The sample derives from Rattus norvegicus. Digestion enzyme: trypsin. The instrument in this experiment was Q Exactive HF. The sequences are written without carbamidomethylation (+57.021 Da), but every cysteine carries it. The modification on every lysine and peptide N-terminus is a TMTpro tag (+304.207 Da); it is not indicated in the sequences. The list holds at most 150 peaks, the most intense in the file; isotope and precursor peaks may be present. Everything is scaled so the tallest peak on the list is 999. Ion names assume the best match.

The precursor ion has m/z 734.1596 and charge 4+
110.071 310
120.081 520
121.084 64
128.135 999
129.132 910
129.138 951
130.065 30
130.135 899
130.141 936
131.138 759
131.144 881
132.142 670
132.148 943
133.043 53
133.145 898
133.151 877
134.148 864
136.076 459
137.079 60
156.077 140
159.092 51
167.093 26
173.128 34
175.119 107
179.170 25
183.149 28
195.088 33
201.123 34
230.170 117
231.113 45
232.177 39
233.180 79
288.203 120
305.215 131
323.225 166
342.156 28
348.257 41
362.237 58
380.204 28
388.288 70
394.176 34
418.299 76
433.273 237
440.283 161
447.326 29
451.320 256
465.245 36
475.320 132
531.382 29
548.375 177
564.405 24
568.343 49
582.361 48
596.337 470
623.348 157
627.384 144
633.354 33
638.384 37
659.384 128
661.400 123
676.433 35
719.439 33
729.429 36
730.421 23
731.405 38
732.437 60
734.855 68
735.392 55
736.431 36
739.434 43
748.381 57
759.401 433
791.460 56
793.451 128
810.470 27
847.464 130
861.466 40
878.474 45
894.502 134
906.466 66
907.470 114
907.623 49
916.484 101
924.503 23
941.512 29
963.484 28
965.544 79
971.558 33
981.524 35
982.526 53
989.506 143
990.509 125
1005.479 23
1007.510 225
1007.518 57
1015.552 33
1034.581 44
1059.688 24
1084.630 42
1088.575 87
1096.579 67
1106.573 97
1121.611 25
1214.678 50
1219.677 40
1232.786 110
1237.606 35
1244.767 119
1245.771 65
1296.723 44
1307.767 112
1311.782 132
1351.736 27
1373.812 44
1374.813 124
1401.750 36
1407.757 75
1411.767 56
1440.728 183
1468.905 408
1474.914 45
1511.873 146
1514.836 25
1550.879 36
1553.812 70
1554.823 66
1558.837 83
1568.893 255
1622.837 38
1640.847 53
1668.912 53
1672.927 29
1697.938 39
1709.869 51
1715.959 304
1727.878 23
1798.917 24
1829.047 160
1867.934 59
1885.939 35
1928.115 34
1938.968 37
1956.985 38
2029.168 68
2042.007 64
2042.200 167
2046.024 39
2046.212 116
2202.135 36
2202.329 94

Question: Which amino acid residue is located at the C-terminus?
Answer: Arginine, R.

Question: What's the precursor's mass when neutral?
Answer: First m/z − 1.00728, then × 4: 2932.609 Da.

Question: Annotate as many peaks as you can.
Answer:
175.119 y1
288.203 y2
627.384 y5
1059.688 y6
1244.767 y8
1373.812 y9
433.273 b1
596.337 b2
759.401 b3
906.466 b4
1007.518 b5
1219.677 b7
1697.938 y12-NH3
989.506 b5-H2O
1088.575 b6-H2O
568.343 a2
731.405 a3
878.474 a4
342.156 int(FGH)
110.071 imm. H
120.081 imm. F
136.076 imm. Y
305.215 tag ion
128.135 reporter ion
129.132 reporter ion
129.138 reporter ion
130.135 reporter ion
130.141 reporter ion
131.138 reporter ion
131.144 reporter ion
132.142 reporter ion
132.148 reporter ion
133.145 reporter ion
133.151 reporter ion
134.148 reporter ion
121.084 imm. F iso1
137.079 imm. Y iso1
990.509 b5-H2O iso1
1245.771 y8 iso1

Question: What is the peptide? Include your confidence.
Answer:
1. QYYFTVLFGHEGQKPLELR (prob. 99%)

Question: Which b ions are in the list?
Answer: b1, b2, b3, b4, b5 and b7.